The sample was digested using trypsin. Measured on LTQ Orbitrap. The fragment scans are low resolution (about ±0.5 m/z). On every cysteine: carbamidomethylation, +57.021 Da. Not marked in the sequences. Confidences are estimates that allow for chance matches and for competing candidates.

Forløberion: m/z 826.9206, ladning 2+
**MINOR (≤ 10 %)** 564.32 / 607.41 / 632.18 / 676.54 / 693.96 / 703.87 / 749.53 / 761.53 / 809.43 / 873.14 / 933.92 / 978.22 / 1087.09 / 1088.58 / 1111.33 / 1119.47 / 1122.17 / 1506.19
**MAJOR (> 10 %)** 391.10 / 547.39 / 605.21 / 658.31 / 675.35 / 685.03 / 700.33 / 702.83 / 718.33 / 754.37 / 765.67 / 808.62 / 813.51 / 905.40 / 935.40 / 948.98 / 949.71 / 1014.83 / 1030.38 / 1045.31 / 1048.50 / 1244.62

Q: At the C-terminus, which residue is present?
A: K = lysine.

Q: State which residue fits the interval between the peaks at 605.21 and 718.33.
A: Subtraction gives 113.12, which matches the residue mass of leucine or isoleucine (L/I) (113.08).

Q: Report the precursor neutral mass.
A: Evaluating 2 × (m/z − 1.00728) gives 1651.827 Da.

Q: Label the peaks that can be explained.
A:
mz,ion
547.39,y5+
675.35,y6+
935.40,y8+
1048.50,y9+
1244.62,y11+
702.83,y12++
605.21,b5+
718.33,b6+
658.31,y6-NH3+
693.96,y12-H2O++
391.10,b3-H2O+
700.33,b6-H2O+
813.51,b7-H2O+
1088.58,b9-H2O+

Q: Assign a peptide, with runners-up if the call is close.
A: FTCPVILFQGLDDK, 99%